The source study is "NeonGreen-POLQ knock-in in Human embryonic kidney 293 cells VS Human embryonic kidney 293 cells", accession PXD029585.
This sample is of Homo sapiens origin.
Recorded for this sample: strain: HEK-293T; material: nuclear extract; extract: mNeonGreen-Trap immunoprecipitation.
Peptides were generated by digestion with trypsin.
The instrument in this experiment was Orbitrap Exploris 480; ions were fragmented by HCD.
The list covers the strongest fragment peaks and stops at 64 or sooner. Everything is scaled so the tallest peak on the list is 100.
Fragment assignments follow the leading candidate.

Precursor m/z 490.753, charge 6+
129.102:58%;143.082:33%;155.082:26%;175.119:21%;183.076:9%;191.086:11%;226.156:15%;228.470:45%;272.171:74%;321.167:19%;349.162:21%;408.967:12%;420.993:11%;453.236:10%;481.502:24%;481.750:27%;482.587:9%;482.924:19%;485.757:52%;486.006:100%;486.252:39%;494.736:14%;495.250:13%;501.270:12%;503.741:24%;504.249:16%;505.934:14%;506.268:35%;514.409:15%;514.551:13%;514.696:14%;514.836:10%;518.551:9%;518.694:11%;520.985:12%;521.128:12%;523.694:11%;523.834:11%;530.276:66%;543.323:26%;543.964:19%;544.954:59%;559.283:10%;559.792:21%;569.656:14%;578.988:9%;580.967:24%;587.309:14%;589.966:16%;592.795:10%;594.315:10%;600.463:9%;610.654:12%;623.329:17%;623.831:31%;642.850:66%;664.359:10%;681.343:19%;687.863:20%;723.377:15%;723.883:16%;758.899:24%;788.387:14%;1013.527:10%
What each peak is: 175.119 = y1, 272.171 = y2, 349.162 = PGGH internal, 481.750 = y9^2, 494.736 = b12-18^2, 503.741 = b12^2, 530.276 = y10^2, 544.954 = y16^3, 642.850 = y12^2, 681.343 = b7
Potential peptides:
- M(+15.99)PGGPKPGGGPGLSTPGGHPKPPHRGGGEPR: 90%
PTMs: oxidation on M1
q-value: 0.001
Protein: Splicing factor, proline- and glutamine-rich (SFPQ, P23246)
Neutral mass: 2938.474 Da
Order taken from the database: M1-P7, G8-G12, L13-T15, P16-H19, P20-K21, P23-E29